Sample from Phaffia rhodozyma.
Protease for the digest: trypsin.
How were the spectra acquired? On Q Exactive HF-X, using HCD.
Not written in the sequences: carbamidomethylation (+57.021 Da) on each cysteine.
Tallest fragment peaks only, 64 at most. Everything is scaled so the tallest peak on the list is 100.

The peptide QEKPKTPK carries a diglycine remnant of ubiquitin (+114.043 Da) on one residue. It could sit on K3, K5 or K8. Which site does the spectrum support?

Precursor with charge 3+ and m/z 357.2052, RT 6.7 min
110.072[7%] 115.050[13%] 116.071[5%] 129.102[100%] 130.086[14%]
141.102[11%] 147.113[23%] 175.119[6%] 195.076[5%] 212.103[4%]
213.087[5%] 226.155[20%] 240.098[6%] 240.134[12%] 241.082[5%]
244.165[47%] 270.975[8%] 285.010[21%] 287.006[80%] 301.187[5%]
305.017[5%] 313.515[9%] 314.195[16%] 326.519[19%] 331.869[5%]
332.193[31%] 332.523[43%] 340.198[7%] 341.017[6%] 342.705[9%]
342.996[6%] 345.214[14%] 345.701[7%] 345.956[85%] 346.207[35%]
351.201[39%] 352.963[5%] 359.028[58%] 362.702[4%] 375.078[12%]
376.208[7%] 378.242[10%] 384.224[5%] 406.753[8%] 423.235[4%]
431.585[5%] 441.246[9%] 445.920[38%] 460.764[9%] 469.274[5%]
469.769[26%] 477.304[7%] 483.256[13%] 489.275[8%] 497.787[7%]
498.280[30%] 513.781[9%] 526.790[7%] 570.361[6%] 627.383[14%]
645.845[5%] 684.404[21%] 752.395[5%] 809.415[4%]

y5++ at 342.705, b4 at 483.256 and y5 at 684.404 will fit K5 but will not fit K3. The ions y1 at 147.113, y2 at 244.165 and y3 at 345.214 fit K5 and not K8. The modified site is K5, giving QEKPK(gg)TPK.

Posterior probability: 98%
Matched peaks: 147.113 (y1) | 244.165 (y2) | 345.214 (y3) | 684.404 (y5) | 342.705 (y5++) | 406.753 (y6++) | 483.256 (b4) | 129.102 (y1-H2O) | 130.086 (y1-NH3) | 226.155 (y2-H2O) | 240.098 (b2-H2O) | 241.082 (b2-NH3) | 809.415 (b6-NH3) | 351.201 (precursor-H2O+++)